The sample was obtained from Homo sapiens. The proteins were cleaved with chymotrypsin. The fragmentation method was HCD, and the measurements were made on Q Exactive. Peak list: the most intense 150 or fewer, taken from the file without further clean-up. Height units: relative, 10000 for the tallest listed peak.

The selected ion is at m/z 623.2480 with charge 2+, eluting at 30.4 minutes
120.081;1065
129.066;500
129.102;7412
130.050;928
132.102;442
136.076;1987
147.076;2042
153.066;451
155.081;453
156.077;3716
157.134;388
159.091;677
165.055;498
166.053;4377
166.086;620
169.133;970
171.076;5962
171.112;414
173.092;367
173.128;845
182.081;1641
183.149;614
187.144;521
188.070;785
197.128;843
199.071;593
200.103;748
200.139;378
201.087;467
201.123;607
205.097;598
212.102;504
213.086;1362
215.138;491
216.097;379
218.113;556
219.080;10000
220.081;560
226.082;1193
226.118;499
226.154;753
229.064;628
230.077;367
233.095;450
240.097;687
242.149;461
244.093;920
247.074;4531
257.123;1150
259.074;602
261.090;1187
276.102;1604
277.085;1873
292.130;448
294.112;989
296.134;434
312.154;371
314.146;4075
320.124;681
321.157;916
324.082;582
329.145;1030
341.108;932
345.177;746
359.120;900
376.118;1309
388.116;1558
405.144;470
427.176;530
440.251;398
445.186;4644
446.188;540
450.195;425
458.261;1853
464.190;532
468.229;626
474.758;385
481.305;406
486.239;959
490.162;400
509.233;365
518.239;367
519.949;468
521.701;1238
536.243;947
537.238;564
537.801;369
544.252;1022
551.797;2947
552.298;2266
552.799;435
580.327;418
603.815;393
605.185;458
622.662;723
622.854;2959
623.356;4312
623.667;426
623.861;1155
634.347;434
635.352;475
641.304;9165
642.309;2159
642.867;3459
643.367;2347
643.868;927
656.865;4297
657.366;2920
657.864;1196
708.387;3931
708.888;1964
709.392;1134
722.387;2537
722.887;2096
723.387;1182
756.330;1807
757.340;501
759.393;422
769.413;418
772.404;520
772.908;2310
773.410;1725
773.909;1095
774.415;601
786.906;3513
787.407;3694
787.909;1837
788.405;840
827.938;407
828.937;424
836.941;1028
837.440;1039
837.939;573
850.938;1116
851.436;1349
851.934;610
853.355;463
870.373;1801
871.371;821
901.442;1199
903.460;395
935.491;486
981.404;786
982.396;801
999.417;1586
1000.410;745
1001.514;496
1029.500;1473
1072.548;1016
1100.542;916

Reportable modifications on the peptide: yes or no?
No, nothing to report.

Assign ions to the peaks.
156.077 y1
257.123 y2
314.146 y3
445.186 y4
544.252 y5
641.304 y6
321.157 y6^2
756.330 y7
870.373 y8
999.417 y9
247.074 b2
376.118 b3
490.162 b4
605.185 b5
296.134 y3-H2O
427.176 y4-H2O
312.154 y6-H2O^2
853.355 y8-NH3
981.404 y9-H2O
982.396 y9-NH3
229.064 b2-H2O
219.080 a2
341.108 int END-H2O
359.120 int END
486.239 int PVMGT
220.081 a2+i
446.188 y4+i
642.309 y6+i
757.340 y7+i
871.371 y8+i

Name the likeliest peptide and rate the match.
{"DMENDPVMGTH": "almost certain"}